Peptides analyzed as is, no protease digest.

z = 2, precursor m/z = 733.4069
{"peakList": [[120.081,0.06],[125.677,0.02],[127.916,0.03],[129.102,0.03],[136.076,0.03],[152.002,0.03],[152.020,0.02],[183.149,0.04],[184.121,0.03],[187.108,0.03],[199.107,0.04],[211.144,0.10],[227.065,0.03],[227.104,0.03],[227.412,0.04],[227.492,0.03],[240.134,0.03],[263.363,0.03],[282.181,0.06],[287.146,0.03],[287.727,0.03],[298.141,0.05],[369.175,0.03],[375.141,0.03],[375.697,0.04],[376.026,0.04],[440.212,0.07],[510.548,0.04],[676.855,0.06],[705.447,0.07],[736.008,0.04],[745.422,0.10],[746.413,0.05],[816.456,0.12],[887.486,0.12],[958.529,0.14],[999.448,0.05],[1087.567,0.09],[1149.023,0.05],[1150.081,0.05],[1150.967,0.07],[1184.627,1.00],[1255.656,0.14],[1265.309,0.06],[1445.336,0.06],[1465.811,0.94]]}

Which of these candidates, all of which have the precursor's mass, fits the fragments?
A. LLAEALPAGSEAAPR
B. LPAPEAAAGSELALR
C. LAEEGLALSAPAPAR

Best fit: B

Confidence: secure
Annotated peaks: 183.149 -> a2 | 199.107 -> internal PE-CO | 211.144 -> b2 | 227.104 -> internal PE | 282.181 -> b3 | 298.141 -> internal APE | 369.175 -> internal APEA | 440.212 -> internal PEAAA | 676.855 -> y14^2 | 745.422 -> y7 | 816.456 -> y8 | 887.486 -> y9 | 958.529 -> y10 | 1087.567 -> y11 | 1184.627 -> y12 | 1255.656 -> y13